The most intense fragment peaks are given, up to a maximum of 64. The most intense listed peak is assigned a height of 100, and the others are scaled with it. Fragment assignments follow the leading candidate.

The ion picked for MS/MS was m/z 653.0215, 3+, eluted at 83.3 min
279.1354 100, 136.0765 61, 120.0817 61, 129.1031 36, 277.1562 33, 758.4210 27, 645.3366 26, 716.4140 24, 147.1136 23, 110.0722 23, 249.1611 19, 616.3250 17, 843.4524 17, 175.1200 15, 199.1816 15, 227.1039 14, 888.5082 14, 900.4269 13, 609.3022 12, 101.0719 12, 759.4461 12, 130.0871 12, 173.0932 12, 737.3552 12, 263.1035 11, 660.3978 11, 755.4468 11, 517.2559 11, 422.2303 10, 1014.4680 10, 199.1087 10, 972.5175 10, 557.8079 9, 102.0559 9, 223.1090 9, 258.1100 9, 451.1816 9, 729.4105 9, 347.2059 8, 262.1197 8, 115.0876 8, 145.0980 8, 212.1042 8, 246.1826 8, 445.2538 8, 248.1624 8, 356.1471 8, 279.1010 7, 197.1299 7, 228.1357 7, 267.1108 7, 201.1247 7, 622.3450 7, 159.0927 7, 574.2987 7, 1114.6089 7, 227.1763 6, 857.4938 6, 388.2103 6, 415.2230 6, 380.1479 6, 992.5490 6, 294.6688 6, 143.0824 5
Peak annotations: 102.0559 is imm E | 110.0722 is imm H | 129.1031 is y1-H2O | 130.0871 is y1-NH3 | 147.1136 is y1 | 246.1826 is y2 | 356.1471 is internal PEE | 388.2103 is b3 | 415.2230 is internal VSDL | 422.2303 is b7^2+ | 517.2559 is b4 | 557.8079 is y10^2+ | 616.3250 is b5 | 660.3978 is y6 | 729.4105 is b6 | 843.4524 is b7 | 888.5082 is y8 | 1114.6089 is y10
Peptide matches: {"IHHEVINPEEVSDLVVK": "99%"}
Modifications: none | Monoisotopic mass: 1956.0316 Da | Mass error: +5.6 ppm | Share of listed intensity explained: 25% | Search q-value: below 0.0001 | Protein match: ATPase expression protein 1 (AEP1, A0A1D8PPI1) | Residues: 62-78 | Taxon: Candida albicans | Residues whose order the peaks leave open: I1-H3, P8-E9, E10-V11, S12-V15

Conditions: The sample analysed here came from Candida albicans. Conditions of this sample: material: isolated mitochondria; extract: FASP trypsin digest. Peptides were generated by digestion with trypsin. Acquisition details: instrument LTQ Orbitrap Elite, fragmentation HCD.